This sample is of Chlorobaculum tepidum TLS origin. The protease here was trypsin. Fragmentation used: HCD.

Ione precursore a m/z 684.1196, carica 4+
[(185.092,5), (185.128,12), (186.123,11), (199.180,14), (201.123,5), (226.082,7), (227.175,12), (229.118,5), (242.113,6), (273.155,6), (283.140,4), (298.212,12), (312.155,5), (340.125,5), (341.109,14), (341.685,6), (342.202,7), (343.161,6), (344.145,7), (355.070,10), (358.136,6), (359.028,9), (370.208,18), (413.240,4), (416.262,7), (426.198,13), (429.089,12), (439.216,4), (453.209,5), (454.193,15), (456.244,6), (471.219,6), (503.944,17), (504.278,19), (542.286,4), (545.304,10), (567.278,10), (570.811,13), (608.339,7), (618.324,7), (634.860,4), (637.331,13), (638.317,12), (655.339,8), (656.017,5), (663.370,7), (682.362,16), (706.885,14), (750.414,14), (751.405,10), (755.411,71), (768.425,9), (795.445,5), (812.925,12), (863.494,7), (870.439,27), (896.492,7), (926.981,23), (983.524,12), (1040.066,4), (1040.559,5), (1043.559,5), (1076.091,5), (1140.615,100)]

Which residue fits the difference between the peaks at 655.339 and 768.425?
gap=113.086; residue=leucine or isoleucine (L/I); residue mass=113.084

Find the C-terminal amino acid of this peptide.
Arginine, R.

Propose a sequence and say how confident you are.
#1 QNDLLALLLDDPSGKPFTLHELQR (0.99)

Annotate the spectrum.
185.09 → internal PS
185.13 → internal LA
186.12 → internal GK
199.18 → internal LL-CO
201.12 → internal DL-CO
226.08 → b2-NH3
227.18 → internal LL
229.12 → internal DL
242.11 → internal PSG
273.16 → y4^2
298.21 → internal LLA
340.13 → b3-H2O
341.11 → b3-NH3
341.69 → y5^2
342.20 → internal DLL
343.16 → internal NDL
344.15 → internal LDD
358.14 → b3
370.21 → internal PSGK
413.24 → internal DLLA
416.26 → y3
453.21 → b4-H2O
454.19 → b4-NH3
456.24 → internal NDLL
471.22 → b4
503.94 → y13^3
504.28 → y13^3 13C
542.29 → y14^3
545.30 → y4
567.28 → b5-NH3
570.81 → y9^2
618.32 → y16^3
634.86 → y10^2
637.33 → b6-H2O
638.32 → b6-NH3
655.34 → b6
656.02 → y17^3
663.37 → y11^2
682.36 → y5
706.89 → y12^2
750.41 → b7-H2O
751.41 → b7-NH3
755.41 → y13^2
768.43 → b7
795.45 → y6
812.93 → y14^2
863.49 → b8-H2O
870.44 → y15^2
896.49 → y7
926.98 → y16^2
983.52 → y17^2
1040.07 → y18^2
1040.56 → y18^2 13C
1043.56 → y8
1140.62 → y9

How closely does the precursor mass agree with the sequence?
The m/z calculates to 684.1197, so the error is -0.2 ppm.

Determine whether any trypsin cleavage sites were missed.
No, none.

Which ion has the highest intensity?
The signal at m/z 1140.615 corresponds to y9, namely the last 9 residues (PFTLHELQR), charge 1+.